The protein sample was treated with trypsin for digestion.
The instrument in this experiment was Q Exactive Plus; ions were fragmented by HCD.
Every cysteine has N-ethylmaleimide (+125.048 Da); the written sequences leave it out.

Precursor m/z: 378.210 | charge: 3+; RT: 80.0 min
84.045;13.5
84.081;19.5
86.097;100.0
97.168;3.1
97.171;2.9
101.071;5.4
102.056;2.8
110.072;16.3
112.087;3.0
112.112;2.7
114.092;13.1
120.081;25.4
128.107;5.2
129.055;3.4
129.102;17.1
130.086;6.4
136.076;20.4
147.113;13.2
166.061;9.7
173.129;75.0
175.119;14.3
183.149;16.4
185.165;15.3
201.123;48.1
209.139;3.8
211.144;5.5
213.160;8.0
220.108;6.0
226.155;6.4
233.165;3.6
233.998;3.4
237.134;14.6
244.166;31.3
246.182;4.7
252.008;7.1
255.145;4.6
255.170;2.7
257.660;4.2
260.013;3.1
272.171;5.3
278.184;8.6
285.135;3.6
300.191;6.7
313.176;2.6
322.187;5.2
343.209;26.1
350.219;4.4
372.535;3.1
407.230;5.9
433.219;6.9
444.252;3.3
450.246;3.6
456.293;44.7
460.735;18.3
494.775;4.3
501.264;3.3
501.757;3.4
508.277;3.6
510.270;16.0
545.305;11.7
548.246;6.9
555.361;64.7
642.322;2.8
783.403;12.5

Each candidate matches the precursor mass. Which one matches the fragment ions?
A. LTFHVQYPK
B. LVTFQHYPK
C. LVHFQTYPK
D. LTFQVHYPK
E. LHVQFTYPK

Candidate C: LVHFQTYPK. b and y ions matched: 4 for A, 6 for B, 10 for C, 5 for D and 8 for E.

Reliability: 99%
Annotation: 147.113 [y1 +K], 244.166 [y2 +P], 407.230 [y3 +Y], 508.277 [y4 +T], 783.403 [y6 +FQ], 460.735 [y7++ +H], 510.270 [y8++ +V], 213.160 [b2 +LV], 350.219 [b3 +H], 313.176 [b5++ +FQ], 129.102 [y1-H2O], 130.086 [y1-NH3], 226.155 [y2-H2O], 501.264 [y8-H2O++], 501.757 [y8-NH3++], 185.165 [a2], 372.535 [precursor-NH3+++], 84.045 [imm(Q-NH3)], 84.081 [imm(K-NH3)], 86.097 [imm(L/I)], 101.071 [imm(Q)], 110.072 [imm(H)], 120.081 [imm(F)], 136.076 [imm(Y)]